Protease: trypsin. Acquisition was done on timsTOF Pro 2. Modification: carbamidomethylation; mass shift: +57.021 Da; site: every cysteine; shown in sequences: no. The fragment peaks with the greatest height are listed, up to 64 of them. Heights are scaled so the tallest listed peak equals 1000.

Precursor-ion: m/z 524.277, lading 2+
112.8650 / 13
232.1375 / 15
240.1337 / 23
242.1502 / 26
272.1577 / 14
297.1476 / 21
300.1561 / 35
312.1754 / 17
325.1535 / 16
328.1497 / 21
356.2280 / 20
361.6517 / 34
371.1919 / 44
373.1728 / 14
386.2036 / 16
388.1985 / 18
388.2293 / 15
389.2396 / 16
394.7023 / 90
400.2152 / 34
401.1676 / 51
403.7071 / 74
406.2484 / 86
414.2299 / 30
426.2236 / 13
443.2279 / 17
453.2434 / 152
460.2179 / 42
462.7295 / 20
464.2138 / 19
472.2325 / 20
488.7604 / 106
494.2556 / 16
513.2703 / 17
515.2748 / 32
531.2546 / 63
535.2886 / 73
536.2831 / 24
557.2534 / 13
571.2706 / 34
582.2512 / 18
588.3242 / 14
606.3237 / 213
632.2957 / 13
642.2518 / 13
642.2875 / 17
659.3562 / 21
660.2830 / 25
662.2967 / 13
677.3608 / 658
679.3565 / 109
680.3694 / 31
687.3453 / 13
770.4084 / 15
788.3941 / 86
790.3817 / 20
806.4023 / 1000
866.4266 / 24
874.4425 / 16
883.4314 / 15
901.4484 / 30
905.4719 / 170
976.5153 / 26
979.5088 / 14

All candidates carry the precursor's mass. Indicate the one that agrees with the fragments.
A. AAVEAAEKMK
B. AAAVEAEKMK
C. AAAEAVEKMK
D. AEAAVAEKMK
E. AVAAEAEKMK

A. Tally of matched b and y ions: 15 for A, 10 for B, 9 for C, 8 for D and 11 for E.

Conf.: 99%
Peak identities: 242.1502 [b3+] | 300.1561 [internal AVE] | 371.1919 [b4+] | 394.7023 [y7-H2O++] | 401.1676 [internal EAAE] | 403.7071 [y7++] | 406.2484 [y3+] | 453.2434 [y8++] | 488.7604 [y9++] | 513.2703 [b6+] | 515.2748 [p-H2O++] | 535.2886 [y4+] | 588.3242 [y5-H2O+] | 606.3237 [y5+] | 659.3562 [y6-H2O+] | 677.3608 [y6+] | 770.4084 [b8+] | 788.3941 [y7-H2O+] | 806.4023 [y7+] | 883.4314 [b9-H2O+] | 901.4484 [b9+] | 905.4719 [y8+] | 976.5153 [y9+]